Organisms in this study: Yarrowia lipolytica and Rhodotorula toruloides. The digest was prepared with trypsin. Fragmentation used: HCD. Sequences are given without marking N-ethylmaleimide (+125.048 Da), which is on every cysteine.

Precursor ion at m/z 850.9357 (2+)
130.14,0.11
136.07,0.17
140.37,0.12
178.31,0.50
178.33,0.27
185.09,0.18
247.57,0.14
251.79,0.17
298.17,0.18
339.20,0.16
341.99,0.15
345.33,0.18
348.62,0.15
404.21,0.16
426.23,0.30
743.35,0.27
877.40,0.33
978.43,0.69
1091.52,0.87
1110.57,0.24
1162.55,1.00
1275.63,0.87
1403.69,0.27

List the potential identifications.
SPLQLALTTNTSACR
Estimated confidence: 0.99

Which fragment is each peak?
{"y8": 978.43, "y9 +L": 1091.52, "y10 +A": 1162.55, "y11 +L": 1275.63, "y12 +Q": 1403.69, "b2 +SP": 185.09, "b3 +L": 298.17, "b4 +Q": 426.23, "internal PLQ": 339.20}

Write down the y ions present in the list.
y8, y9, y10, y11 and y12.

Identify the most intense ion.
The peak at m/z 1162.55 is assigned to y10, which represents the last 10 residues (ALTTNTSACR), charge 1+.